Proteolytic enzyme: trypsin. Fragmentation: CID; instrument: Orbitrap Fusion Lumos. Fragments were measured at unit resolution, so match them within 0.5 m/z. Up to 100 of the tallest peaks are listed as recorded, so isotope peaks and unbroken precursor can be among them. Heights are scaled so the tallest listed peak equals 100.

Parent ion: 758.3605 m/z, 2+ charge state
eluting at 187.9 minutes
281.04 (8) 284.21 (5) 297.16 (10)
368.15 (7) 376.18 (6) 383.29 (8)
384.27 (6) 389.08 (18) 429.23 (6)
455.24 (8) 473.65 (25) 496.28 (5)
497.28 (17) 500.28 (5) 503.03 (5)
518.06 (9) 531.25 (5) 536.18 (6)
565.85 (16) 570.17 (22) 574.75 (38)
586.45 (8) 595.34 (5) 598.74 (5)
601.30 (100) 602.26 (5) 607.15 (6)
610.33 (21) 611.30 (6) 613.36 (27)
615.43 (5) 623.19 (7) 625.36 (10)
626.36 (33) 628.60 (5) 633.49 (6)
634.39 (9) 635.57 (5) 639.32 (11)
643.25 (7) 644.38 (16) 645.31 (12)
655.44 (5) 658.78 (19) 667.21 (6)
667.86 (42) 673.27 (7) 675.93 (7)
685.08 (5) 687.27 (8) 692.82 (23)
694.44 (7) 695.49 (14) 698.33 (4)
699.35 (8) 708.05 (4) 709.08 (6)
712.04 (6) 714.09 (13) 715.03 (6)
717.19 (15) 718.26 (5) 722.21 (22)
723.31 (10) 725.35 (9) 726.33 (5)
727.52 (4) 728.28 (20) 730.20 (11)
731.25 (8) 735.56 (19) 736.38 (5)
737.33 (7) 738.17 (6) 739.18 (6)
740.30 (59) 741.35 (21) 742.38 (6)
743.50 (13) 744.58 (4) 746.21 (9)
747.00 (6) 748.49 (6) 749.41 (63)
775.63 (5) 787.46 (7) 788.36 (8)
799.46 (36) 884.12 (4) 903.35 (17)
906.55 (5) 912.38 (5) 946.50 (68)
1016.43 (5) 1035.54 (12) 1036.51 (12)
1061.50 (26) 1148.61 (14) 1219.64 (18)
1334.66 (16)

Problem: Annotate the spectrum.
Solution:
y2	297.16
y3	368.15
b2	429.23
y4	455.24
b3	500.28
y5	570.17
b4-H2O	595.34
b4	613.36
y6	717.19
y6 iso1	718.26
b5	728.28
precursor-H2O 2+	749.41
y7	788.36
b6	799.46
y8	903.35
b7	946.50
y9	1016.43
b8	1061.50
b9	1148.61
b10	1219.64
b11	1334.66

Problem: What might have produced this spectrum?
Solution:
  (+229.16)-AQALDAFDSADY: 99%

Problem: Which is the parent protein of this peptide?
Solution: DnaJ homolog subfamily C member 3 (Dnajc3, Q9R0T3), residues 159 to 170.

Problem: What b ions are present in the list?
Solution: b2, b3, b4, b5, b6, b7, b8, b9, b10 and b11.